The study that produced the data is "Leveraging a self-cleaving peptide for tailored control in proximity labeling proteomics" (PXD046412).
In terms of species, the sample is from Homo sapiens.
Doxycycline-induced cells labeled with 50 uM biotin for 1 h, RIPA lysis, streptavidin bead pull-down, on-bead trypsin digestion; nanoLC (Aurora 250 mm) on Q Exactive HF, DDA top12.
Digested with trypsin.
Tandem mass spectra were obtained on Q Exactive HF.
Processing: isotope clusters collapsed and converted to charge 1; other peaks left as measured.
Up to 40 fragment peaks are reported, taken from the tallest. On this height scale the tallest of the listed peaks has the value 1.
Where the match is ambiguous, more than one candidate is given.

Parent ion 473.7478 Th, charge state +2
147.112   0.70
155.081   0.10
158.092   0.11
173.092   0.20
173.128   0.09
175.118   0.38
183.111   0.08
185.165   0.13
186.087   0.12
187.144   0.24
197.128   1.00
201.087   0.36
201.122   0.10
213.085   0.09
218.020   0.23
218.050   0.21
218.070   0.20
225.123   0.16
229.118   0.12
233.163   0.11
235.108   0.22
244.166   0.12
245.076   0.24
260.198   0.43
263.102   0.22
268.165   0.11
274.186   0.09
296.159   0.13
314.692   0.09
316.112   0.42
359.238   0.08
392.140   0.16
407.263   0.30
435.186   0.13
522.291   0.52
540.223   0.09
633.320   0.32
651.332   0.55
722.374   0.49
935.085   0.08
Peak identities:
147.112 y1
173.092 int. AE-CO
197.128 a2
201.087 int. AE
225.123 b2
235.108 int. DF-CO
245.076 int. ED
260.198 y2
263.102 int. DF
268.165 a3
296.159 b3
316.112 int. AED
407.263 y3
522.291 y4
540.223 b5
633.320 y5-H2O
651.332 y5
722.374 y6
Sequence: [Gln->pyro-Glu]-QLAEDFLK, probability 99%
Chemical formula: C44H67N9O14
Precursor error: +0.3 ppm
Matched intensity: 68%
Bonds covered: 6 of 7
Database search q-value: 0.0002
Protein: Probable ATP-dependent RNA helicase DDX5 (DDX5, P17844)
Position in protein: 288-295
Taxon: Homo sapiens
Order not shown by the fragments: Q1-L2